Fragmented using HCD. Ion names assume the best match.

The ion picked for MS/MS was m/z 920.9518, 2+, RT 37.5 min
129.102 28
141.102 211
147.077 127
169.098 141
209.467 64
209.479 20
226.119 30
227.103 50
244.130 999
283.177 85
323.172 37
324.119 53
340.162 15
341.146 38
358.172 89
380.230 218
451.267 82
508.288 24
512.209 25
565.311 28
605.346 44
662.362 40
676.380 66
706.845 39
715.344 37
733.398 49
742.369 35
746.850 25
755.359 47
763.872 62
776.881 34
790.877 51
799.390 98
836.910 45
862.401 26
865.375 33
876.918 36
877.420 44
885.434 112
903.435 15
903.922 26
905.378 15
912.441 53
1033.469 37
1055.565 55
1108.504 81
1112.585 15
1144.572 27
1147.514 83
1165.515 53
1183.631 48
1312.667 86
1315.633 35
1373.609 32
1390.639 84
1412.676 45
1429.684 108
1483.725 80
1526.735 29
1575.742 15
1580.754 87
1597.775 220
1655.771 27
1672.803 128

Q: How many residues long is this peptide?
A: 18 residues long.

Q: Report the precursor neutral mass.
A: Evaluating 2 × (m/z − 1.00728) gives 1839.889 Da.

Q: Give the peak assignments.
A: 147.077 = y1, 244.130 = y2, 358.172 = y3, 1108.504 = y10, 1165.515 = y11, 1390.639 = y13, 1575.742 = y15, 1672.803 = y16, 836.910 = y16++, 885.434 = y17++, 169.098 = b2, 323.172 = b4, 451.267 = b5, 676.380 = b7, 733.398 = b8, 1055.565 = b11, 1183.631 = b12, 1312.667 = b13, 1483.725 = b15, 742.369 = b15++, 1597.775 = b16, 799.390 = b16++, 226.119 = y2-H2O, 227.103 = y2-NH3, 340.162 = y3-H2O, 341.146 = y3-NH3, 512.209 = y5-NH3, 1147.514 = y11-H2O, 1373.609 = y13-NH3, 1655.771 = y16-NH3, 876.918 = y17-NH3++, 1580.754 = b16-NH3, 790.877 = b16-NH3++, 141.102 = a2, 912.441 = prec-NH3++, 283.177 = int PGK, 380.230 = int PPGK, 508.288 = int PGKPQ, 565.311 = int PGKPQG, 605.346 = int PPGKPQ, 877.420 = y17-NH3++ isotope

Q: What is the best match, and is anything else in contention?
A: APPGKPQGPPQQEGNNPQ
Assignment confidence: confident

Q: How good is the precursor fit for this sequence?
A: m/z (calc) = 920.9505; error = +1.5 ppm.

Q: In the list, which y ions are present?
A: y1, y2, y3, y10, y11, y13, y15, y16 and y17.